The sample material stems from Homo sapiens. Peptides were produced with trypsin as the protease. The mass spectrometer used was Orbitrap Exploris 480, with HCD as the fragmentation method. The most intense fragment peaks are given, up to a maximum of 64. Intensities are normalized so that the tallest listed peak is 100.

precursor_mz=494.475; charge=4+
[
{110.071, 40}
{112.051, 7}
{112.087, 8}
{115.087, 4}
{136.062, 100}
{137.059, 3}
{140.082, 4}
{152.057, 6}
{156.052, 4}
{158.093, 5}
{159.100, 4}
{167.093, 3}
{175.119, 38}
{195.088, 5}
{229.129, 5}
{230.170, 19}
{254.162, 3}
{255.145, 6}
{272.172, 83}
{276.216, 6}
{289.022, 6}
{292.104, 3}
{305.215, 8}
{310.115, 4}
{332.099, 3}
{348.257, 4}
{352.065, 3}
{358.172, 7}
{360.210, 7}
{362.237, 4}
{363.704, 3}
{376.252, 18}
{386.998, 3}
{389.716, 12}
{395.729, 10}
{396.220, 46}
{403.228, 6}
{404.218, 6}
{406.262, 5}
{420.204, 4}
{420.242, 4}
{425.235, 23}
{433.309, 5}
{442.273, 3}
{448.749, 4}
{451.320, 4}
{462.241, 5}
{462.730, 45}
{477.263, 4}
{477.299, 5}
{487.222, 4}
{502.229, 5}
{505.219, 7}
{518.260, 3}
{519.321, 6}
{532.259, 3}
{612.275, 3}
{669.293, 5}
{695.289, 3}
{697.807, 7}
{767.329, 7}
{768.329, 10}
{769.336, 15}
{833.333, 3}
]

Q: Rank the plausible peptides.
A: (+304.21)-GC(+57.02)RPC(+57.02)QC(+57.02)NGHGDPR (confident, 99%)

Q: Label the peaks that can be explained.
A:
175.12	y1+
272.17	y2+
362.24	b1+
532.26	b6++
612.28	b7++
669.29	b8++
697.81	b9++
158.09	y1-NH3+
254.16	y2-H2O+
255.15	y2-NH3+
310.12	int(HGD)
110.07	Imm-H
112.09	Imm-R-NH3
305.22	tag ion